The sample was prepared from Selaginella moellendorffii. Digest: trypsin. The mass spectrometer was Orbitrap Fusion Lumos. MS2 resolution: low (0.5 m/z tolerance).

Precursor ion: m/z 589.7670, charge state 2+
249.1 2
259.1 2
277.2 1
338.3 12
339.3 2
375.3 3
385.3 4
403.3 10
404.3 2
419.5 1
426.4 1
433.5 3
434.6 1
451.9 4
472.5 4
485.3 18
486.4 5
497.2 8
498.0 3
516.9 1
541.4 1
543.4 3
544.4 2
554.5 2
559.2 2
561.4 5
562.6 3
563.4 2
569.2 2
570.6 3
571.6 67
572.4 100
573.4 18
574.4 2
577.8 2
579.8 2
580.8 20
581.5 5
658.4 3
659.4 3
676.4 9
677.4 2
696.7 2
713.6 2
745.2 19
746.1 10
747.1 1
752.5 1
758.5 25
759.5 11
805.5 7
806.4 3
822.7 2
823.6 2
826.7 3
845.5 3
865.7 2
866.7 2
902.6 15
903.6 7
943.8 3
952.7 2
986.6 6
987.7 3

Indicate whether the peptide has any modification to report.
None to report.

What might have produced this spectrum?
EFGSWSFYR
Conf.: 0.99
Runners-up: none close

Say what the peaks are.
259.1 [b2-H2O], 338.3 [y2], 403.3 [b4-H2O], 404.3 [b4-H2O iso1], 451.9 [y7^2], 485.3 [y3], 486.4 [y3 iso1], 554.5 [y4-H2O], 572.4 [y4], 573.4 [y4 iso1], 580.8 [precursor-H2O^2], 676.4 [b6-H2O], 677.4 [b6-H2O iso1], 758.5 [y5], 759.5 [y5 iso1], 823.6 [b7-H2O], 845.5 [y6], 902.6 [y7], 903.6 [y7 iso1], 986.6 [b8-H2O], 987.7 [b8-H2O iso1]

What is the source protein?
Uncharacterized protein (SELMODRAFT_441556, D8RKL8), residues 31 to 39 (other genes whose proteins hold it: 1).

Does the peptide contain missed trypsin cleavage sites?
Zero missed sites.